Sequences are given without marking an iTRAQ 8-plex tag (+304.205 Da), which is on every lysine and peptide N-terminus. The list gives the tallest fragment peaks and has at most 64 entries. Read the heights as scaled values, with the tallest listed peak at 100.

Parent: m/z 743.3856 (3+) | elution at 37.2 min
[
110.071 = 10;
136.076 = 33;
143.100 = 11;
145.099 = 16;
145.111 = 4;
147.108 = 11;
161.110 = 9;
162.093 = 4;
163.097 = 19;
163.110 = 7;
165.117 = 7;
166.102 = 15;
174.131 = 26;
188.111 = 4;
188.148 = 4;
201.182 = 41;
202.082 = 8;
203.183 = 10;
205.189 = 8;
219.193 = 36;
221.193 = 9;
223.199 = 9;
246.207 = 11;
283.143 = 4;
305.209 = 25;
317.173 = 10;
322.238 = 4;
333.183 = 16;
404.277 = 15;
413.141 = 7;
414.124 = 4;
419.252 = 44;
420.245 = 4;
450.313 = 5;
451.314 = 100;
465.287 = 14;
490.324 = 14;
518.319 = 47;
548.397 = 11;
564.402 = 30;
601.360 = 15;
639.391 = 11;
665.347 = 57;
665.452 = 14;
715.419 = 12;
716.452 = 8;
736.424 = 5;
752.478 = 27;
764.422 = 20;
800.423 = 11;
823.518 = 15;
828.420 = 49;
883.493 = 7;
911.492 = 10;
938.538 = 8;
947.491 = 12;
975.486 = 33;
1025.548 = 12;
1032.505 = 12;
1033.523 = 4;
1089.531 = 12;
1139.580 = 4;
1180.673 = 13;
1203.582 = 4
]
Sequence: NVM[+15.9949]YFGGNSDASTIK (99%)
PTMs: oxidation on M3
Formula: C83[13C]14H154N24[15N]2O31S
Monoisotopic mass: 2227.1404 Da
Error: -2.5 ppm
Bonds covered: 14 of 14
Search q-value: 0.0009
Source protein: Coagulation factor V (F5, Q28107)
Organism: Bos taurus
Observed mass: 2227.135 Da
Residues the ladder does not order: none
Fragment assignments: y1 (451.31), y2 (564.40), y3 (665.45), y4 (752.48), y5 (823.52), y6 (938.54), b1 (419.25), b2 (518.32), b3 (665.35), b4 (828.42), b5 (975.49), b6 (1032.51), b7 (1089.53), b8 (1203.58), b3-CH4SO (601.36), b4-CH4SO (764.42), b5-CH4SO (911.49), b8-CH4SO (1139.58), a2 (490.32), a4 (800.42), a5 (947.49), NS internal (202.08), imm Y (136.08), intact tag (305.21)

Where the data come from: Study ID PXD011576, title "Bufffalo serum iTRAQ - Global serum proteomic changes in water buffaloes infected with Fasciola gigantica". Species of origin: Bos taurus. Serum depleted of abundant proteins (ProteoMiner), trypsin digested, iTRAQ 8-plex labelled, pooled, high-pH reversed-phase fractionated; nanoLC C18 on Orbitrap Fusion Lumos, positive DDA. Recorded for this sample: material: serum; extract: abundant protein depletion (ProteoMiner), tryptic peptides. The protease here was trypsin. Precursors were fragmented using HCD.